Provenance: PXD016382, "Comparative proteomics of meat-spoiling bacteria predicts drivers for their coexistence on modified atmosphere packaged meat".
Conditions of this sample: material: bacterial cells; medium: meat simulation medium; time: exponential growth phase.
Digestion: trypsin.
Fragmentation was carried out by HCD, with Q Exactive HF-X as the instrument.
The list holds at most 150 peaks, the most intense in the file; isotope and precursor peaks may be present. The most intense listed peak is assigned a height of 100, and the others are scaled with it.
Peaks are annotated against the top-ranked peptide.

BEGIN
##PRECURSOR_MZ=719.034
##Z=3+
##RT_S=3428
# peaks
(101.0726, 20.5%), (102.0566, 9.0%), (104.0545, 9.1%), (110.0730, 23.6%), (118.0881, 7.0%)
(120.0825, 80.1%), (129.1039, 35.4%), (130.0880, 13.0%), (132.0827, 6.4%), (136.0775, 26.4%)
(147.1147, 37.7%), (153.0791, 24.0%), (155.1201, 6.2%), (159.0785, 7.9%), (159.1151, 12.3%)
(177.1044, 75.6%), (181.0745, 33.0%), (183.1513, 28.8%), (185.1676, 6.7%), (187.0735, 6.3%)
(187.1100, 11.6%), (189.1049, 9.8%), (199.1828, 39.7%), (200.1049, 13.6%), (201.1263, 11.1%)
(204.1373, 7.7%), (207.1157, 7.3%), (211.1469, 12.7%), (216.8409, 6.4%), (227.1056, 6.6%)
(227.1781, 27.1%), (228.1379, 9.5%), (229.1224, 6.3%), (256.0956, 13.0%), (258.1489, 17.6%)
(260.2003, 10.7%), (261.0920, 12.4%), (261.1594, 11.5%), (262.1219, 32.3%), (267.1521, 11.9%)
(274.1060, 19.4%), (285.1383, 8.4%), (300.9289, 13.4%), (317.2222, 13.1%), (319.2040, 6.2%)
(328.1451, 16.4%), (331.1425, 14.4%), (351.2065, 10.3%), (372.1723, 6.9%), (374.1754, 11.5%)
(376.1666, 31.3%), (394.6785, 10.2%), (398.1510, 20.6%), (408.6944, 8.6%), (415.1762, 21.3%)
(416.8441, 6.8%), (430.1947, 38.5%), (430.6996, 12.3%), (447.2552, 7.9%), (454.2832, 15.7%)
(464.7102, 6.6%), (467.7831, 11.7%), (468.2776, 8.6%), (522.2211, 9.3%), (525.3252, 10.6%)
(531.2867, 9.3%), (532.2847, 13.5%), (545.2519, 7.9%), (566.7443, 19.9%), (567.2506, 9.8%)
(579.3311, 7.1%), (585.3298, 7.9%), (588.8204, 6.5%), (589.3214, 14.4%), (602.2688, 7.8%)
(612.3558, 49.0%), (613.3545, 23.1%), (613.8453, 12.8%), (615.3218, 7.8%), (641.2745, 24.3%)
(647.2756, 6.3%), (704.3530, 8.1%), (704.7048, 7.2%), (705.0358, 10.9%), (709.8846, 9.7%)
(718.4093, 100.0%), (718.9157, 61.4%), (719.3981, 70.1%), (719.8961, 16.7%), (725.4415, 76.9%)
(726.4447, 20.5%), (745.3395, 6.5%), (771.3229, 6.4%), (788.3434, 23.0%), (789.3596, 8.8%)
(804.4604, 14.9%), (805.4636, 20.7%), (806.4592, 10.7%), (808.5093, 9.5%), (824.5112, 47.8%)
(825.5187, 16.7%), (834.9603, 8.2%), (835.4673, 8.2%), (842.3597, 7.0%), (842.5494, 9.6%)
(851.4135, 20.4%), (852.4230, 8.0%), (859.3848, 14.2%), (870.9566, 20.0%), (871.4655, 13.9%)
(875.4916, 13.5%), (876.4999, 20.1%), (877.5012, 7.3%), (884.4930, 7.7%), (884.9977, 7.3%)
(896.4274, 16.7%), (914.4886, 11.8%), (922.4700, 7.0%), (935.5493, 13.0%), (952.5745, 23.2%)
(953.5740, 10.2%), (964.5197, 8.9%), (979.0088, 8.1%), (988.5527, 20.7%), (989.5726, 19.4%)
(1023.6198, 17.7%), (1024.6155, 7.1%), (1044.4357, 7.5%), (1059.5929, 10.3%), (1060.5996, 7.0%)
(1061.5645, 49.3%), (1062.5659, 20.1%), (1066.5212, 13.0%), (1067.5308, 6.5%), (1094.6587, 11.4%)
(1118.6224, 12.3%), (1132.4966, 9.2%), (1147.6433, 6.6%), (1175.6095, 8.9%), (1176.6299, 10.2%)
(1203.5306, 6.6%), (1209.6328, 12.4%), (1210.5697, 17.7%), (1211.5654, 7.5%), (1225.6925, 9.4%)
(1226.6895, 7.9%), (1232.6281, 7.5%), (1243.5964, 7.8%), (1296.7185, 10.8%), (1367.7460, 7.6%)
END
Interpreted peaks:
ion	m/z
imm(Q)	101.0726
imm(E)	102.0566
imm(H)	110.0730
imm(F)	120.0825
y1-H2O	129.1039
y1-NH3	130.0880
y1	147.1147
a1	153.0791
internal AS	159.0785
y3(2+)	159.1151
b1	181.0745
internal DA	187.0735
internal AQ	200.1049
internal LS	201.1263
internal PE	227.1056
internal QV	228.1379
internal ASD-H2O	256.0956
y2	260.2003
internal ASD	274.1060
y3	317.2222
b2	328.1451
internal PEF	374.1754
b6(2+)	394.6785
b3	415.1762
b7(2+)	430.1947
b7(2+) 13C	430.6996
y4	454.2832
b8-H2O(2+)	464.7102
y9-H2O(2+)	467.7831
y9-NH3(2+)	468.2776
b9-H2O(2+)	522.2211
y5	525.3252
b10(2+)	566.7443
b10(2+) 13C	567.2506
b11(2+)	602.2688
y6	612.3558
y6 13C	613.3545
b5	641.2745
internal PEFASD	647.2756
y7	725.4415
y7 13C	726.4447
b6	788.3434
y8	824.5112
y8 13C	825.5187
b16(2+)	851.4135
b7	859.3848
y17(2+)	870.9566
y17(2+) 13C	871.4655
y18(2+)	914.4886
y9-NH3	935.5493
y9	952.5745
y9 13C	953.5740
y19-H2O(2+)	979.0088
y10	1023.6198
y10 13C	1024.6155
y11	1094.6587
b10	1132.4966
b11	1203.5306
y13	1296.7185
y14	1367.7460
Candidate peptides: {"(carb)-HFSPEFASDAAQVLSAHGIK": "fairly high"}
Formula: C96H143N27O30
Calculated monoisotopic mass: 2154.0494 Da
Explained intensity: 45%
Backbone bonds with an ion: 17 of 19
Observed mass: 2154.080 Da